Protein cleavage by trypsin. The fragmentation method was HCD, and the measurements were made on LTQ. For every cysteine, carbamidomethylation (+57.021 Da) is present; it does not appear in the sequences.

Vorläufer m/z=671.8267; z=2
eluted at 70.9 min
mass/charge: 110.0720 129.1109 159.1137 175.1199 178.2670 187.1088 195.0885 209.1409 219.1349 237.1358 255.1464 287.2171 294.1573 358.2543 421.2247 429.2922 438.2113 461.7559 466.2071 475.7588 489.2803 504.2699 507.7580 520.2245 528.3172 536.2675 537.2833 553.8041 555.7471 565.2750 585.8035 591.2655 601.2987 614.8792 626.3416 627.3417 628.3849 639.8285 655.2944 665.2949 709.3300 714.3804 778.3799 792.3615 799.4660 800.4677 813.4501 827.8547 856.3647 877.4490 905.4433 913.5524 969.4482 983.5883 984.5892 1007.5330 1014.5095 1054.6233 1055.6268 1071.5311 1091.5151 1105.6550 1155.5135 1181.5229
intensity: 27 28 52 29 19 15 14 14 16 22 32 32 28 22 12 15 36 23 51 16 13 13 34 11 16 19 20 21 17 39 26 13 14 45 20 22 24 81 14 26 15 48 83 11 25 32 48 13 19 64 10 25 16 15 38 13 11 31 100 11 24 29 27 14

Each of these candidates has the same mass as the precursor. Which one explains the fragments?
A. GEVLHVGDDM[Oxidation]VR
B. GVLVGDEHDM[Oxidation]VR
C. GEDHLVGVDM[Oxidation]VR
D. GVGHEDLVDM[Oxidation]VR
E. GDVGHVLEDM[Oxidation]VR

Result: E, GDVGHVLEDM[Oxidation]VR.

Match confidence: almost certain, 99%
Annotated peaks: y6 (778.3799) | prec-CH4SO²⁺ (639.8285) | y7 (877.4490) | b5 (466.2071) | y7-CH4SO (813.4501) | y6-CH4SO (714.3804) | b6 (565.2750) | a5 (438.2113) | y8²⁺ (507.7580) | y1 (175.1199) | internal VGH (294.1573) | H immonium (110.0720) | y10²⁺ (585.8035) | y5 (665.2949) | y10-CH4SO²⁺ (553.8041) | a6 (537.2833) | y9²⁺ (536.2675) | y8-CH4SO²⁺ (475.7588) | y5-CH4SO (601.2987) | y9-CH4SO²⁺ (504.2699) | y9-CH4SO (1007.5330) | y3 (421.2247) | y8 (1014.5095) | y9 (1071.5311)
Probable second peptide in the scan: SVGELM[Oxidation]ENQYR, 2+, precursor 671.31. Ions: b2 (187.1088) | y5 (709.3300) | y6 (856.3647) | y7 (969.4482) | y9 (1155.5135)